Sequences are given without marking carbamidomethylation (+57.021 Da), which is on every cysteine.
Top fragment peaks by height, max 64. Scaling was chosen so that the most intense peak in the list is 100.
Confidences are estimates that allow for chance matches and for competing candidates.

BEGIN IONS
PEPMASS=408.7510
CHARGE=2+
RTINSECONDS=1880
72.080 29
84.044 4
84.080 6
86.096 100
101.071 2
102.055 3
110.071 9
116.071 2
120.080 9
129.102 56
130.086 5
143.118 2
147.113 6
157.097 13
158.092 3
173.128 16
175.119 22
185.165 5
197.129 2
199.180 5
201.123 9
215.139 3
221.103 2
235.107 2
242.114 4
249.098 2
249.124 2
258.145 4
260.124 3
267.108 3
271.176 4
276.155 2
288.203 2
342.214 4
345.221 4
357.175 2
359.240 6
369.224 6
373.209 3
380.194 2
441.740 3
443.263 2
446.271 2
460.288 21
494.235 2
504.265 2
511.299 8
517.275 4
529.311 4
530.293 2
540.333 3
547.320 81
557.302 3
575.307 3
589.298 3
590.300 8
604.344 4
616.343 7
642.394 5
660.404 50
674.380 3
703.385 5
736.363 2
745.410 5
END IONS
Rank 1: GVISTAIR
Estimated probability: 0.99
Chemical formula: C35H65N11O11
Calculated mass: 815.4865 Da
Mass error: +1.2 ppm
Protein's organism: Toxoplasma gondii
Measured neutral mass: 815.487 Da
Order taken from the database: G1-V2
Peak annotations: Imm-V at 72.08 | Imm-L/I at 86.10 | a2 at 129.10 | b2 at 157.10 | y1-NH3 at 158.09 | internal IS-CO at 173.13 | y1 at 175.12 | internal IS at 201.12 | internal STA-H2O at 242.11 | internal STA at 260.12 | y2-NH3 at 271.18 | y2 at 288.20 | y3-NH3 at 342.21 | y3 at 359.24 | internal ISTA at 373.21 | y4-NH3 at 443.26 | y4 at 460.29 | y5-H2O at 529.31 | y5-NH3 at 530.29 | y5 at 547.32 | y6 at 660.40

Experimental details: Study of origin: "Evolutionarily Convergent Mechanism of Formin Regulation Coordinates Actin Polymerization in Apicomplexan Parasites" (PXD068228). The sample was prepared from Toxoplasma gondii ME49. The study asks how formin 1 (FRM1) in Toxoplasma gondii is positioned at the parasite apex and regulated during the switch from intracellular replication to motility. Proteins bound to beads, likely co-purifying with FRM1, were identified by mass spectrometry; this revealed a complex with a protein methyltransferase. Recorded for this sample: strain: ME49; extract: in-gel tryptic digest. The proteins underwent trypsin digestion. Measured on Orbitrap Eclipse.